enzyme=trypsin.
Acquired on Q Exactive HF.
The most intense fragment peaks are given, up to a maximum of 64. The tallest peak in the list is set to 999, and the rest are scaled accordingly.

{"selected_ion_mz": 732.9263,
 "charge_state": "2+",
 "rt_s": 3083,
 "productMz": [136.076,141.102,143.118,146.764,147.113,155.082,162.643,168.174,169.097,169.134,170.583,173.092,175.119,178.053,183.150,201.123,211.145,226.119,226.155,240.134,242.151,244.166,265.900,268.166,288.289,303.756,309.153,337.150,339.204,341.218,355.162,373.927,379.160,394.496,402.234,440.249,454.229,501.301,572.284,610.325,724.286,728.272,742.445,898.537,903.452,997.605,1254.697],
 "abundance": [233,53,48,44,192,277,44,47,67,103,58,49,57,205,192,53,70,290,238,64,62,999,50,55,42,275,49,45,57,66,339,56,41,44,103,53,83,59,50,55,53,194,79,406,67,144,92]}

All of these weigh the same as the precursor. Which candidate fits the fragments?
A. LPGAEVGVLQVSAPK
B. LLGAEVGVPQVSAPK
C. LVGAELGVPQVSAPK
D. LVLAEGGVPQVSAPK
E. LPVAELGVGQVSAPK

A.

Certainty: firm
Annotation: {"244.166": "y2", "898.537": "y9", "355.162": "int(PGAE)", "226.119": "int(PGA)", "155.082": "int(PG)", "226.155": "y2-H2O", "183.150": "a2", "147.113": "y1", "997.605": "y10", "402.234": "y4", "1254.697": "y13", "454.229": "int(PGAEV)", "742.445": "y7", "211.145": "b2", "169.097": "int(AP)", "341.218": "int(VLQ)", "242.151": "int(LQ)", "501.301": "y5", "339.204": "b4", "268.166": "b3", "141.102": "int(AP-CO)"}